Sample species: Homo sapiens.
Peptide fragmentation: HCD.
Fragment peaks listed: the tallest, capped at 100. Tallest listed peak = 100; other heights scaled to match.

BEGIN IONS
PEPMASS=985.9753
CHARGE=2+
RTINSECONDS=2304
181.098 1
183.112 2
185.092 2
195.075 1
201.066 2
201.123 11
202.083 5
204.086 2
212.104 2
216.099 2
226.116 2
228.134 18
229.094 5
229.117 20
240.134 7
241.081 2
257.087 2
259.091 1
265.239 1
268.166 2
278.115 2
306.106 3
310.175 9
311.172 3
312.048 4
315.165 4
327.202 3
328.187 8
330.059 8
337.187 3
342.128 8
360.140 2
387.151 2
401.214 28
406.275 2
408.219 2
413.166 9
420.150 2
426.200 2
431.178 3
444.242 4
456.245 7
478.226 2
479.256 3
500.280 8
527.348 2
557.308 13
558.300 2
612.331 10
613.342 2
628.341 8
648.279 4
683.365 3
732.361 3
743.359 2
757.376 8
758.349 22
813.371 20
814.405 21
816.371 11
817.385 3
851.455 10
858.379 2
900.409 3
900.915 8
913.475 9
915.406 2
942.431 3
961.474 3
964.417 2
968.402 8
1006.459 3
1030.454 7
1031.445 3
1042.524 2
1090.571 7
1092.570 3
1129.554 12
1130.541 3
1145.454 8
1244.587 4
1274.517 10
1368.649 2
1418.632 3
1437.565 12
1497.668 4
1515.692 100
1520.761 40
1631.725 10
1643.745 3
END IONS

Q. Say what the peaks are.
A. y3 +PER (401.214); y4 +V (500.280); y7 +GAE (757.376); y8 +G (814.405); y9 +V (913.475); y10 +E (1042.524); y11 +S (1129.554); y12 +D (1244.587); y14 +SS (1418.632); y15 +P (1515.692); y15 2+ (758.349); y16 +Q (1643.745); b2 +EV (229.117); b3 +V (328.187); b4 +Q (456.245); y15-H2O (1497.668); y16-H2O 2+ (813.371); b3-H2O (310.175); a2 (201.123); int PS (185.092); int QP (226.116); int VQ (228.134); int VVQ (327.202); int PSSD (387.151); int DSEV (431.178)

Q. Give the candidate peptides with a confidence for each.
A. EVVQPSSDSEVGGAEVPER (prob. 99%)